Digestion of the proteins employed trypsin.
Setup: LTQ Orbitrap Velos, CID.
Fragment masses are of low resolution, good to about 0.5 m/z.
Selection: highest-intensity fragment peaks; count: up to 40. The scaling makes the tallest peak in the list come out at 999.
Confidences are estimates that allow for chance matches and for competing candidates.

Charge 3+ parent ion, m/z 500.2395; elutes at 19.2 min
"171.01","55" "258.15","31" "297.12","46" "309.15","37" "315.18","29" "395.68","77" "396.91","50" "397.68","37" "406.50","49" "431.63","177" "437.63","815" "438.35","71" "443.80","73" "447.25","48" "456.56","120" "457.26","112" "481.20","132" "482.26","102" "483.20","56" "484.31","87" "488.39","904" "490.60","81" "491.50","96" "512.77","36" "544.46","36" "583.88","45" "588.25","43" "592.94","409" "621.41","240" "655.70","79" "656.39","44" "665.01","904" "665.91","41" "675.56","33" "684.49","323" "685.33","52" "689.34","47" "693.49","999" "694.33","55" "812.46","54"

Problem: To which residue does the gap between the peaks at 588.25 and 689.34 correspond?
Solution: Taking the difference yields 101.09, in agreement with threonine (T), residue mass 101.05.

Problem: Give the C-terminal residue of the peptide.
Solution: Arginine (R).

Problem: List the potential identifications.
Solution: IGSGPSSSHTMGPQR
Match confidence: 99%
Alternative assignments: -

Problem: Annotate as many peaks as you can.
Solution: 588.25 -> y5, 689.34 -> y6, 544.46 -> y10^2, 592.94 -> y11^2, 621.41 -> y12^2, 665.01 -> y13^2, 693.49 -> y14^2, 171.01 -> b2, 258.15 -> b3, 315.18 -> b4, 456.56 -> b10^2, 684.49 -> y14-H2O^2, 297.12 -> b4-H2O, 481.20 -> b6-H2O, 457.26 -> y4 or y8^2

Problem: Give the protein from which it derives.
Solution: L-serine dehydratase (sdaB, Q17ZW7), residues 10 to 24.

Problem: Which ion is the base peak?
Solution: The m/z 693.49 peak is y14^2, meaning the last 14 residues (GSGPSSSHTMGPQR), charge 2+.

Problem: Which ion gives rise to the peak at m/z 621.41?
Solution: The m/z 621.41 peak is y12^2, meaning the last 12 residues (GPSSSHTMGPQR), charge 2+.

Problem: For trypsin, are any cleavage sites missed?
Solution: Zero.